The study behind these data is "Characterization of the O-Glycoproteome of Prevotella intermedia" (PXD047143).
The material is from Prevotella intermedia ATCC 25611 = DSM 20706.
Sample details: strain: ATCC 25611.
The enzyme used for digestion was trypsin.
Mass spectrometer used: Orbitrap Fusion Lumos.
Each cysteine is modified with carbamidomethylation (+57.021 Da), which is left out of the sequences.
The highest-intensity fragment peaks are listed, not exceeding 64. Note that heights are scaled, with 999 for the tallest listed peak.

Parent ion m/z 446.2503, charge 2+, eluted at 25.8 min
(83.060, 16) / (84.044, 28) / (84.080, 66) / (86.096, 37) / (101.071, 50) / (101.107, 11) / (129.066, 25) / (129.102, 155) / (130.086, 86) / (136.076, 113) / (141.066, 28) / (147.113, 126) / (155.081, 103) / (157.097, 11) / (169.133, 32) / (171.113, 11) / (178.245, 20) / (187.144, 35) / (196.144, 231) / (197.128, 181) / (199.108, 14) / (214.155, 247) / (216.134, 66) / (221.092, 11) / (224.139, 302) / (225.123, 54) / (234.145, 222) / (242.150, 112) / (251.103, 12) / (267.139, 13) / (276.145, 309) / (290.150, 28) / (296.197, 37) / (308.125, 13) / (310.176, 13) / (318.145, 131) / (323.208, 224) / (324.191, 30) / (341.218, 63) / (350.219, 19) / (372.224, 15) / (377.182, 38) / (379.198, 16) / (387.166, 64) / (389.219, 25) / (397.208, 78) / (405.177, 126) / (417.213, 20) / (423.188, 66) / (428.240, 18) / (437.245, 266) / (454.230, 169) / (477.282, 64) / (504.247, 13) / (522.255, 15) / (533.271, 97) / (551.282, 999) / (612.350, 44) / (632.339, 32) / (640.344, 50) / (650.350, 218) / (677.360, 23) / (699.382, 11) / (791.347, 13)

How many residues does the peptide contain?
The peptide has 8 residues.

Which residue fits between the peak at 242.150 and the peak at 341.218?
They sit 99.068 apart, and that matches valine (V) (residue mass 99.068).

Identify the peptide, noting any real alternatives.
QLVPGYSK - 99%

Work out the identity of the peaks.
- 551.28: y5
- 276.15: y5++
- 224.14: b2-H2O
- 437.25: prec-H2O++
- 214.16: a2
- 323.21: b3-H2O
- 234.15: y2
- 650.35: y6
- 197.13: internal-VP
- 454.23: y4
- 129.10: y1-H2O
- 318.15: internal-PGY
- 147.11: y1
- 405.18: internal-PGYS
- 136.08: imm(Y)
- 242.15: b2
- 155.08: internal-PG
- 533.27: y5-H2O
- 130.09: y1-NH3
- 397.21: y3
- 216.13: y2-H2O
- 84.08: imm(K-NH3)
- 477.28: b5-H2O
- 341.22: b3
- 225.12: b2-NH3
- 101.07: a1
- 640.34: b6-H2O
- 86.10: imm(L/I)
- 169.13: internal-VP-CO
- 632.34: y6-H2O
- 324.19: b3-NH3
- 84.04: imm(Q-NH3)
- 417.21: internal-VPGY
- 379.20: y3-H2O
- 267.14: y5-H2O++
- 308.13: internal-GYS
- 251.10: internal-YS
- 101.11: imm(K)
- 221.09: internal-GY

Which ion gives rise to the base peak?
m/z 551.282 is identified as y5, representing the last 5 residues (PGYSK), charge 1+.

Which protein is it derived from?
Uncharacterized protein (CTM46_09820, A0A2D3LMK8), residues 45 to 52 (other genes whose proteins hold it: 7).

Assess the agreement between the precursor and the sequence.
Calculated m/z: 446.2504; error: -0.1 ppm.

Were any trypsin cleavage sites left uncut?
No site was missed.